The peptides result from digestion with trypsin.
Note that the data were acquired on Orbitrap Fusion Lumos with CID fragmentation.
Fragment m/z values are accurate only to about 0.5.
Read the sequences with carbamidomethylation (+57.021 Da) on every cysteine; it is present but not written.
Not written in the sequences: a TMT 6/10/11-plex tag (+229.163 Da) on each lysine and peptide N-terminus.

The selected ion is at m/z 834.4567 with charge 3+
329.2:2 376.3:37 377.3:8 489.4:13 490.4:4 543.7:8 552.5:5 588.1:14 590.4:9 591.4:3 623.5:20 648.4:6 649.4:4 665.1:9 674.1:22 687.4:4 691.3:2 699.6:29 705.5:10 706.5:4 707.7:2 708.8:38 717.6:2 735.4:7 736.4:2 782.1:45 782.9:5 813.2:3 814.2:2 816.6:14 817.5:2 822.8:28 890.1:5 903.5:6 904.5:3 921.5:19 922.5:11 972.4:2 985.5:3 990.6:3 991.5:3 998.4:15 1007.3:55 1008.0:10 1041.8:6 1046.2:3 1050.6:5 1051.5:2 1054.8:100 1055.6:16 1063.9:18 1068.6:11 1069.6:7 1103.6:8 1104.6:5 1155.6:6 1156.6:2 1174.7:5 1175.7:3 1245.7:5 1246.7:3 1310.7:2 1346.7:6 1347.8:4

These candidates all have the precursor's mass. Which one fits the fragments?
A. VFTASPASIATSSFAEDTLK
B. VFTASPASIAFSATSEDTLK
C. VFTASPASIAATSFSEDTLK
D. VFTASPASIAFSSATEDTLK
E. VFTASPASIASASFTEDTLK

C: VFTASPASIAATSFSEDTLK. Number of matched b and y ions: 12 for A, 13 for B, 17 for C, 12 for D and 12 for E.

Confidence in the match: 0.99
What each peak is: 329.2 is b1, 376.3 is y1, 377.3 is y1 13C, 489.4 is y2, 490.4 is y2 13C, 588.1 is b10^2+, 590.4 is y3, 591.4 is y3 13C, 623.5 is b11^2+, 648.4 is b4, 665.1 is b12-18^2+, 674.1 is b12^2+, 687.4 is y4-18, 705.5 is y4, 706.5 is y4 13C, 708.8 is b13-18^2+, 735.4 is b5, 736.4 is b5 13C, 782.1 is b14-18^2+, 921.5 is y6, 922.5 is y6 13C, 990.6 is b8, 1007.3 is b18^2+, 1050.6 is y7-18, 1054.8 is b19-18^2+, 1063.9 is b19^2+, 1068.6 is y7, 1069.6 is y7 13C, 1103.6 is b9, 1104.6 is b9 13C, 1155.6 is y8, 1156.6 is y8 13C, 1174.7 is b10, 1175.7 is b10 13C, 1245.7 is b11, 1246.7 is b11 13C, 1310.7 is y10-17, 1346.7 is b12, 1347.8 is b12 13C